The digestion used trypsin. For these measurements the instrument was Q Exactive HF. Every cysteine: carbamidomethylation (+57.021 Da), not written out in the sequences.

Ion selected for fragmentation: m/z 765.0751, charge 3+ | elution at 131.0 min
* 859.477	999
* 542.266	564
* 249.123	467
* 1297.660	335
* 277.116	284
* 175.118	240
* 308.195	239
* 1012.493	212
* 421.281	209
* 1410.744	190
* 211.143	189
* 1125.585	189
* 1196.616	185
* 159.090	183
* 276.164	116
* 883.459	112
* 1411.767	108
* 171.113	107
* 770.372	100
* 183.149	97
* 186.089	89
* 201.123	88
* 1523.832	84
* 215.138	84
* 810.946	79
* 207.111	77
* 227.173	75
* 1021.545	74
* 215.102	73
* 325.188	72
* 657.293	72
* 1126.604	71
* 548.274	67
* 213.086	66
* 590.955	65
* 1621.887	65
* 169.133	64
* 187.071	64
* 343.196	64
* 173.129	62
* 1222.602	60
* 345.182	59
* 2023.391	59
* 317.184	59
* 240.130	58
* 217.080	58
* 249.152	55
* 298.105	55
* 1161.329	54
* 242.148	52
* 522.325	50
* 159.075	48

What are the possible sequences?
FEEGLPPILTALELLDHETR (99%)

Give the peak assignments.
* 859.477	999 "y15++"
* 542.266	564 "y4+"
* 249.123	467 "a2+"
* 1297.660	335 "y11+"
* 277.116	284 "b2+"
* 175.118	240 "y1+"
* 308.195	239 "internal-LPP"
* 1012.493	212 "y8+"
* 421.281	209 "internal-LPPI"
* 1410.744	190 "b13+"
* 211.143	189 "internal-LP"
* 1125.585	189 "y9+"
* 1196.616	185 "y10+"
* 159.090	183 "?"
* 276.164	116 "y2+"
* 883.459	112 "b8+"
* 1411.767	108 "?"
* 171.113	107 "internal-GL"
* 770.372	100 "b7+"
* 183.149	97 "internal-LP-CO"
* 186.089	89 "?"
* 201.123	88 "?"
* 1523.832	84 "b14+"
* 215.138	84 "internal-LT"
* 810.946	79 "y14++"
* 207.111	77 "?"
* 227.173	75 "internal-IL"
* 1021.545	74 "?"
* 215.102	73 "?"
* 325.188	72 "?"
* 657.293	72 "y5+"
* 1126.604	71 "?"
* 548.274	67 "?"
* 213.086	66 "?"
* 590.955	65 "?"
* 1621.887	65 "?"
* 169.133	64 "?"
* 187.071	64 "internal-EG"
* 343.196	64 "?"
* 173.129	62 "?"
* 1222.602	60 "?"
* 345.182	59 "?"
* 2023.391	59 "?"
* 317.184	59 "?"
* 240.130	58 "?"
* 217.080	58 "?"
* 249.152	55 "?"
* 298.105	55 "?"
* 1161.329	54 "?"
* 242.148	52 "?"
* 522.325	50 "internal-PPILT"
* 159.075	48 "internal-EG-CO"

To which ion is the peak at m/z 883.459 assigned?
m/z 883.459 is b8+: the first 8 residues (FEEGLPPI), charge 1+.